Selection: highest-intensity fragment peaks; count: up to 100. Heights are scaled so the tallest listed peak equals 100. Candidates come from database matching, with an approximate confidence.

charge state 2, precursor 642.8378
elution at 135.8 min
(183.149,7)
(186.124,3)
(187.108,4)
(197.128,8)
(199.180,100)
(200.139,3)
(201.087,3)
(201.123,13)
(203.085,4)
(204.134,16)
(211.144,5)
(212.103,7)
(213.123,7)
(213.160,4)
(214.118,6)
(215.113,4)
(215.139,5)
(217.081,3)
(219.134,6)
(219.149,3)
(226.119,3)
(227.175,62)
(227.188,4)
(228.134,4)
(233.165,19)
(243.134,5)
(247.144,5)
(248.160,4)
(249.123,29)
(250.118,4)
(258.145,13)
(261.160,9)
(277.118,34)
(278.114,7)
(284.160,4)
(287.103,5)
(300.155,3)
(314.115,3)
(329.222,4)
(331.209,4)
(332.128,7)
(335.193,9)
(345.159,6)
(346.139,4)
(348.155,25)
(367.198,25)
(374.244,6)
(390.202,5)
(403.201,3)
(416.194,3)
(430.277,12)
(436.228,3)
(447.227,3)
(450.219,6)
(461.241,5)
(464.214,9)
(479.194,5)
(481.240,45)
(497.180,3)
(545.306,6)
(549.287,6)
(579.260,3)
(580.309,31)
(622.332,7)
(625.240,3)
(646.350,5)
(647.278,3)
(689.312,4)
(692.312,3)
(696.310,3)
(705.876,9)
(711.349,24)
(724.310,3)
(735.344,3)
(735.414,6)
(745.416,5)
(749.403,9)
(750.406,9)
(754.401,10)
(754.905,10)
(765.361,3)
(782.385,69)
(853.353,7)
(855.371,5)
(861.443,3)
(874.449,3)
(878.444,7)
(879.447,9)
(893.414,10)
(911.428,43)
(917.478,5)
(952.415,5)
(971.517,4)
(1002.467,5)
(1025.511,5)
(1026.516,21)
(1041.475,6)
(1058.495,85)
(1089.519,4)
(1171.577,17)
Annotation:
  186.124 y2-H2O
  187.108 y2-NH3
  199.180 a2
  201.087 internal-EA
  203.085 internal-AM
  204.134 y2
  214.118 internal-VN
  227.175 b2
  233.165 internal-LF-CO
  249.123 internal-FE-CO
  250.118 internal-NY-CO
  261.160 internal-LF
  277.118 internal-FE
  278.114 internal-NY
  314.115 internal-EAM-H2O
  332.128 internal-EAM
  345.159 internal-MVN
  348.155 internal-FEA
  367.198 y3
  374.244 b3
  390.202 internal-LFE
  416.194 internal-AMVN
  461.241 internal-LFEA
  464.214 y4-NH3
  479.194 internal-FEAM
  481.240 y4
  580.309 y5
  711.349 y6
  765.361 y7-NH3
  782.385 y7
  893.414 y8-H2O
  911.428 y8
  1041.475 y9-NH3
  1058.495 y9
  1171.577 y10
Candidates:
1. ILFEAMVNYGK [99%]
Molecular formula: C60H93N13O16S
Monoisotopic mass: 1283.6584 Da
Error: +2.1 ppm
Explained intensity: 67%
Cleavages seen: 9 of 10
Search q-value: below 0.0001
Protein match: Peptidase, M16 family (CT1548, Q8KC77)
Observed mass: 1283.661 Da
Residues the ladder does not order: G10-K11

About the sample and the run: The specimen is from Chlorobaculum tepidum TLS. Sample conditions: material: whole cell lysate; time: 20 hours post incubation. The protease used was trypsin. Precursor fragmentation: HCD.